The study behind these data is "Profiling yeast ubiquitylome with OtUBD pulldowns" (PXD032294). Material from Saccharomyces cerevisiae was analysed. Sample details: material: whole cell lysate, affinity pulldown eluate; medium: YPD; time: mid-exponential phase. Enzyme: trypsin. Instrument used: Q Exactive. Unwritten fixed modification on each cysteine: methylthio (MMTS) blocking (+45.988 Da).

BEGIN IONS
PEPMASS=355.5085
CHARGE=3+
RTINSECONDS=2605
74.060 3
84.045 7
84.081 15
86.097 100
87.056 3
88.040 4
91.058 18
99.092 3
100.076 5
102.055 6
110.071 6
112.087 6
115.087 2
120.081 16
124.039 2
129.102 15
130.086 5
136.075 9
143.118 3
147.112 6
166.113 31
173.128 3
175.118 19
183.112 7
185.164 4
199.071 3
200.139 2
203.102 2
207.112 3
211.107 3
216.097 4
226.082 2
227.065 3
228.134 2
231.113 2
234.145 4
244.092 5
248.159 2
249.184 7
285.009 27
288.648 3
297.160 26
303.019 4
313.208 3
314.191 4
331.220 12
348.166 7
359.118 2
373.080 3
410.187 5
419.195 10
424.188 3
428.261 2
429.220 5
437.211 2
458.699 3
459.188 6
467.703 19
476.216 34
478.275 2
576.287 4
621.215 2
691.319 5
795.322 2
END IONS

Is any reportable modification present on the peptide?
Modifications to report: none.

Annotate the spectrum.
175.12,y1 +R
331.22,y2 +R
166.11,y2²⁺
297.16,y4²⁺ +FD
419.20,y6²⁺ +ED
476.22,y7²⁺ +N
228.13,b2 +LN
313.21,y2-H2O
314.19,y2-NH3
429.22,y3-NH3
576.29,y4-NH3
288.65,y4-NH3²⁺
691.32,y5-NH3
410.19,y6-H2O²⁺
467.70,y7-NH3²⁺
211.11,b2-NH3
200.14,a2
216.10,int. NE-CO
226.08,int. NE-H2O
244.09,int. NE
359.12,int. NED
84.05,immonium E-H2O
86.10,immonium L/I
87.06,immonium N
88.04,immonium D
102.06,immonium E
112.09,immonium R-NH3
120.08,immonium F

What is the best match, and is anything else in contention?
{"LNEDFDRR": "99%"}

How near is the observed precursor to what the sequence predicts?
Expected m/z 355.5088; deviation -0.9 ppm.

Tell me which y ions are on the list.
y1, y2, y4, y6 and y7.

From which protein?
UDP-N-acetylglucosamine pyrophosphorylase (QRI1, P43123), residues 234 to 241.